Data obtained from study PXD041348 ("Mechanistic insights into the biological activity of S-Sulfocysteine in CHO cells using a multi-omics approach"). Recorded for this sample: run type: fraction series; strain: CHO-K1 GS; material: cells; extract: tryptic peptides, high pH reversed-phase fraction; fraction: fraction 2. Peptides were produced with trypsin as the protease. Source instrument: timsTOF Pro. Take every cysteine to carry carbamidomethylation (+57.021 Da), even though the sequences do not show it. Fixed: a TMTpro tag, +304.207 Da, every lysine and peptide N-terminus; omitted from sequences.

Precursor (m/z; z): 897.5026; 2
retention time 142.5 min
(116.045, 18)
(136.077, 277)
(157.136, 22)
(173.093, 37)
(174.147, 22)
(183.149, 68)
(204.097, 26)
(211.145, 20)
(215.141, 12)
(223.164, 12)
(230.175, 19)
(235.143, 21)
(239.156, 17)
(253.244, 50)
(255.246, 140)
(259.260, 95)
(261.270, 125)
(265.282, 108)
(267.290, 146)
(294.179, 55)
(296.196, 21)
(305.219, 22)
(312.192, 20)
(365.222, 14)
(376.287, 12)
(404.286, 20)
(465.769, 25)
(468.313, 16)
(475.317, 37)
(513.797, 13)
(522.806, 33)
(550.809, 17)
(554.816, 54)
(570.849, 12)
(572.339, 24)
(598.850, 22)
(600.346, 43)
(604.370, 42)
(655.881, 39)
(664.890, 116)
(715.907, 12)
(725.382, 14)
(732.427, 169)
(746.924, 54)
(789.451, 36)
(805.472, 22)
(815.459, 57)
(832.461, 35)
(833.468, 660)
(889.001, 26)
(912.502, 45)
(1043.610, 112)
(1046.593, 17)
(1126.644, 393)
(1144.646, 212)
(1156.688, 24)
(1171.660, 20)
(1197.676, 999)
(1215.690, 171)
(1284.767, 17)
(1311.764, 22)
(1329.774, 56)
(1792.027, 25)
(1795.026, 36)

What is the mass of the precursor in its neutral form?
Computed: 1792.991 Da. Method: (m/z − 1.00728) × 2.

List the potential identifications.
* VAEQTPLTALYVAN: confident

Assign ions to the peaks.
136.077 = Imm-Y | 173.093 = internal-TA | 183.149 = internal-PL-CO | 204.097 = y2 | 211.145 = internal-PL | 215.141 = internal-LT | 294.179 = internal-TPL-H2O | 312.192 = internal-TPL | 376.287 = a1 | 404.286 = b1 | 475.317 = b2 | 604.370 = b3 | 732.427 = b4 | 805.472 = a5 | 815.459 = b5-H2O | 833.468 = b5 | 889.001 = parent-NH3^2 | 912.502 = b6-H2O | 1043.610 = b7 | 1126.644 = b8-H2O | 1144.646 = b8 | 1197.676 = b9-H2O | 1215.690 = b9 | 1311.764 = b10-NH3

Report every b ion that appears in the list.
b1, b2, b3, b4, b5, b7, b8 and b9.

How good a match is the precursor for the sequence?
theoretical_mz=897.5021; error=+0.6 ppm.

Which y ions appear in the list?
y2.

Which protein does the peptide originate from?
aldehyde dehydrogenase (NAD(+)) (H671_4g11405, A0A061IA65), residues 1159 to 1172 (shared; other genes: 2).